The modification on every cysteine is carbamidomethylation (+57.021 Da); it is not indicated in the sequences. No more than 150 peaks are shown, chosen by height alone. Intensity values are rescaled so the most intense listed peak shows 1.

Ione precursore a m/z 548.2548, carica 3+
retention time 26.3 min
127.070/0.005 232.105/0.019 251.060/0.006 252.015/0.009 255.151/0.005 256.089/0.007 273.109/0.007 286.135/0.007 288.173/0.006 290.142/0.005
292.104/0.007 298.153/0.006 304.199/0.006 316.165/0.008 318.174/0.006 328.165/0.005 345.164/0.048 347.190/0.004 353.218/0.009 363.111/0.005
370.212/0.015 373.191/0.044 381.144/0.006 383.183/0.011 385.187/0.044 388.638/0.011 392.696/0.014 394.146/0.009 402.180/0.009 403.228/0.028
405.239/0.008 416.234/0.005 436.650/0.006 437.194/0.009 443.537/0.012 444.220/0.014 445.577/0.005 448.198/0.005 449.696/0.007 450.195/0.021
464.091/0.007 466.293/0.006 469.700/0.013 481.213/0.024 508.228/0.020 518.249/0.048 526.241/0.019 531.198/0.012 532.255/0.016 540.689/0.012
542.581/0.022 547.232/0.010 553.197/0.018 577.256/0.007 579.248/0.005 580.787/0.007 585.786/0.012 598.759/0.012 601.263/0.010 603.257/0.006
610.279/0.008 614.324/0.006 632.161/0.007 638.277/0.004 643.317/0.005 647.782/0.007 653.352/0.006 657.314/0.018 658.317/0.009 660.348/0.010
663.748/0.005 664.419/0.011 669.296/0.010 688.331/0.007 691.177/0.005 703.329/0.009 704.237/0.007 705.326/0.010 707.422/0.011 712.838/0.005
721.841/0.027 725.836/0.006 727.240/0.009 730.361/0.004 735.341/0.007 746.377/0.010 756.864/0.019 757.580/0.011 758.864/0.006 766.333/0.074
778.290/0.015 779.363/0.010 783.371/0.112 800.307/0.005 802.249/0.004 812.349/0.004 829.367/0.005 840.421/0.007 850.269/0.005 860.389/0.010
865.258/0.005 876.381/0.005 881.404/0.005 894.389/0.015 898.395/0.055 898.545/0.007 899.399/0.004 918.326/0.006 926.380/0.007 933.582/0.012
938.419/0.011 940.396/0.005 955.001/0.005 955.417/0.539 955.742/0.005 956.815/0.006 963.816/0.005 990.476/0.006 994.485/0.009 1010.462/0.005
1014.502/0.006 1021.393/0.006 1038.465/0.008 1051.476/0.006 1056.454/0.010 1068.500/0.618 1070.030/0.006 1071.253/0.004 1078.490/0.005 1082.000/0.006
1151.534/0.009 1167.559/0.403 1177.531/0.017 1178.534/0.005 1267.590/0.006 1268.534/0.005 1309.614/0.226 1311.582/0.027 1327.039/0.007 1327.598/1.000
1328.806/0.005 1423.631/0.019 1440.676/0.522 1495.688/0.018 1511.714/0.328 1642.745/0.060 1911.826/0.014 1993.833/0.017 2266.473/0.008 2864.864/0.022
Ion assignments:
- 290.142: y2 +DR
- 403.228: y3 +I
- 518.249: y4 +D
- 783.371: y6 +QH
- 898.395: y7 +D
- 449.696: y7^2
- 955.417: y8 +G
- 1068.500: y9 +L
- 1167.559: y10 +V
- 1327.598: y11 +C
- 1440.676: y12 +I
- 1511.714: y13 +A
- 316.165: b3 +MAI
- 860.389: b8
- 638.277: y5-17
- 766.333: y6-17
- 383.183: y6-18^2
- 469.700: y8-17^2
- 1051.476: y9-17
- 526.241: y9-17^2
- 298.153: b3-18
- 288.173: a3
- 542.581: p-17^3
- 373.191: internal ICV
- 899.399: y7 13C
Proposed peptide: MAICVLGDQHDIDR (99%)
PTMs: only the fixed ones
Calculated monoisotopic mass: 1641.7603 Da
Precursor error: -10.8 ppm
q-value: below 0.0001
Organism: Periconia digitata
Precursor neutral mass: 1641.743 Da
Order not shown by the fragments: Q9-H10, D13-R14

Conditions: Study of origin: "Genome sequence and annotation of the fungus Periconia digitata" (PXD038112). Organism of origin: Periconia digitata. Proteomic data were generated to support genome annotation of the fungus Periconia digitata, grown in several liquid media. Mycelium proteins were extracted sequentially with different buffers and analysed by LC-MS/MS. Conditions of this sample: strain: Y3 (CNCM I-4278); material: mycelium. The peptides result from digestion with trypsin. Run on timsTOF Pro.